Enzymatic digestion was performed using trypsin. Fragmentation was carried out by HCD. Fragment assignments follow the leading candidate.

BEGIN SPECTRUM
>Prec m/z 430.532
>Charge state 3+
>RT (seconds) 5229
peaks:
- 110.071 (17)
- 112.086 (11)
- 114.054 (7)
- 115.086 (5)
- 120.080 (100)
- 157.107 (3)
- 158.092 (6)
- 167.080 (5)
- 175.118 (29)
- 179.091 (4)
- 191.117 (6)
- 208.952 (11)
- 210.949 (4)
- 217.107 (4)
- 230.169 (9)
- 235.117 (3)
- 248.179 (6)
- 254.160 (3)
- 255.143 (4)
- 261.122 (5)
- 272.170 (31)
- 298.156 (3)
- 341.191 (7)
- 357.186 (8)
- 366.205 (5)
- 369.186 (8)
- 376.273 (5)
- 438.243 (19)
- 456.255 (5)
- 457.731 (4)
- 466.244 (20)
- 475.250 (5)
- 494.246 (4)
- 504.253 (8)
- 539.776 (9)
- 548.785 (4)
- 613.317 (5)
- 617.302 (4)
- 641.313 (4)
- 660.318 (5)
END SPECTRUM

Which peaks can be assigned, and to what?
[(110.071, "immonium H"), (112.086, "immonium R-NH3"), (114.054, "b1"), (120.080, "immonium F"), (157.107, "y1-H2O"), (158.092, "y1-NH3"), (175.118, "y1"), (235.117, "internal HP"), (254.160, "y2-H2O"), (255.143, "y2-NH3"), (261.122, "b2"), (272.170, "y2"), (341.191, "y3-H3PO4"), (357.186, "internal AER"), (366.205, "y6-H3PO4^2"), (438.243, "y4-H3PO4"), (466.244, "y8-H3PO4^2"), (494.246, "internal AERH"), (504.253, "internal FAER"), (539.776, "y9-H3PO4^2"), (617.302, "b5")]

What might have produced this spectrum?
  (+42.01)-AFAERHPS(+79.97)PR: 99%

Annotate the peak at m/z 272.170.
Identity of m/z 272.170: y2 - the last 2 residues (PR), charge 1+.